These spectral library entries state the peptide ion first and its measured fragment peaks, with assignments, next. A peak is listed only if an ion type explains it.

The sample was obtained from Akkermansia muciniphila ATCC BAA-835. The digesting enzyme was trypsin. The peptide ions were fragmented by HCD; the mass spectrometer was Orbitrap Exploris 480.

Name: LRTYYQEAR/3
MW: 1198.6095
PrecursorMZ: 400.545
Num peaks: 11
101.071 11 immonium Q
136.076 100 immonium Y
175.119 19 y1
246.156 19 y2
371.241 10 b3
375.199 28 y3
503.257 28 y4
506.308 17 a4
534.305 57 b4
669.369 12 a5
697.367 15 b5
Est. probability: 0.99

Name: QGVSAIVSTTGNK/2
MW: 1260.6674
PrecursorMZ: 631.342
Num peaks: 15
129.102 87 y1-H2O
130.087 19 y1-NH3
147.113 40 y1
186.088 37 b2
268.129 27 b3-NH3
285.156 45 b3
419.225 18 y4
426.195 19 b5-NH3
607.305 67 y6
622.337 99 precursor-H2O^2
706.374 100 y7
819.458 65 y8
890.495 37 y9
977.526 85 y10
1133.619 18 y12
Est. probability: 0.99

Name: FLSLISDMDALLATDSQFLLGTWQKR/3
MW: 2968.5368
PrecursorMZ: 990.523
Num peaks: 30
120.081 60 immonium F
175.119 12 y1
201.123 22 internal LS
233.165 59 a2
261.160 44 b2
296.198 12 internal LSL-H2O
314.206 13 internal LSL
330.181 46 b3-H2O
348.192 49 b3
433.280 12 a4
443.265 39 b4-H2O
461.275 22 b4
775.421 36 y6
825.938 16 y14^2
882.475 21 y15^2
888.509 22 y7
939.025 13 y16^2
974.532 15 y17^2
1001.589 16 y8
1097.572 15 y19^2
1148.656 14 y9
1155.080 15 y20^2
1198.608 62 y21^2
1199.112 100 y21^2 13C
1255.149 27 y22^2
1355.218 21 y24^2
1363.752 18 y11
1579.829 20 y13
1650.872 21 y14
1763.977 12 y15
Est. probability: 0.99

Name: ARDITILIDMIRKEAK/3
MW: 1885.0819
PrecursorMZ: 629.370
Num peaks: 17
102.055 22 immonium E
104.053 27 immonium M
129.102 100 y1-H2O
147.113 31 y1
218.150 42 y2
438.259 27 y7^2
557.308 41 b5
623.365 61 precursor-H2O^3
623.698 80 precursor-NH3^3
670.388 89 b6
770.463 25 b13^2
783.473 66 b7
834.975 69 b14^2
870.497 33 b15^2
990.543 66 y8
1011.586 37 b9
1103.625 27 y9
Est. probability: 0.99